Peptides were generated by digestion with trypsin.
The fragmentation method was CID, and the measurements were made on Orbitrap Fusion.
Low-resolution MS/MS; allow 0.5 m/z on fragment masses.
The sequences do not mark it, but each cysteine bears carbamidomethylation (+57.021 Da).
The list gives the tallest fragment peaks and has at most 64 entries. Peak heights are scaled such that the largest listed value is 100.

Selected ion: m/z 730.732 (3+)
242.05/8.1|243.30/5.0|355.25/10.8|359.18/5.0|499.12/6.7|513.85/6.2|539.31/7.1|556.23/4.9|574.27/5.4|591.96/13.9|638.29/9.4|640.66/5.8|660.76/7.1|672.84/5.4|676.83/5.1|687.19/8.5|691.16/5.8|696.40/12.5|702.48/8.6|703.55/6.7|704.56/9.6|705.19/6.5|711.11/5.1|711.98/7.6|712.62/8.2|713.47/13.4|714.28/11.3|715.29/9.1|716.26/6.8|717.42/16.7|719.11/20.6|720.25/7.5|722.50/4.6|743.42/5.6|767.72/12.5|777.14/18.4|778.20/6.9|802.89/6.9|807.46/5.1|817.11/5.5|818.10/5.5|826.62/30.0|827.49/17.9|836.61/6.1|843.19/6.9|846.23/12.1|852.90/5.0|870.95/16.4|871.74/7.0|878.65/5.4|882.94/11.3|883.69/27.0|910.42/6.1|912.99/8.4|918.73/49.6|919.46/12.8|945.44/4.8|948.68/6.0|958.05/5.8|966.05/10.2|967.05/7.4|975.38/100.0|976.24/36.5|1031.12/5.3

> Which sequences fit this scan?
LQLAIVEQLADGDSHIQPSR
Confidence: firm

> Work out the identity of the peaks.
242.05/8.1 [b2]|243.30/5.0 [?]|355.25/10.8 [b3]|359.18/5.0 [y3]|499.12/6.7 [?]|513.85/6.2 [?]|539.31/7.1 [b5]|556.23/4.9 [y10++]|574.27/5.4 [?]|591.96/13.9 [y11++]|638.29/9.4 [b6]|640.66/5.8 [?]|660.76/7.1 [?]|672.84/5.4 [?]|676.83/5.1 [?]|687.19/8.5 [?]|691.16/5.8 [?]|696.40/12.5 [?]|702.48/8.6 [?]|703.55/6.7 [?]|704.56/9.6 [?]|705.19/6.5 [?]|711.11/5.1 [?]|711.98/7.6 [?]|712.62/8.2 [y13++]|713.47/13.4 [?]|714.28/11.3 [?]|715.29/9.1 [?]|716.26/6.8 [?]|717.42/16.7 [?]|719.11/20.6 [?]|720.25/7.5 [?]|722.50/4.6 [?]|743.42/5.6 [?]|767.72/12.5 [?]|777.14/18.4 [y14++]|778.20/6.9 [?]|802.89/6.9 [?]|807.46/5.1 [y7-NH3]|817.11/5.5 [?]|818.10/5.5 [?]|826.62/30.0 [y15++]|827.49/17.9 [?]|836.61/6.1 [?]|843.19/6.9 [?]|846.23/12.1 [?]|852.90/5.0 [?]|870.95/16.4 [?]|871.74/7.0 [?]|878.65/5.4 [?]|882.94/11.3 [y16++]|883.69/27.0 [?]|910.42/6.1 [?]|912.99/8.4 [?]|918.73/49.6 [y17++]|919.46/12.8 [?]|945.44/4.8 [?]|948.68/6.0 [?]|958.05/5.8 [?]|966.05/10.2 [y18-H2O++]|967.05/7.4 [?]|975.38/100.0 [y18++]|976.24/36.5 [?]|1031.12/5.3 [?]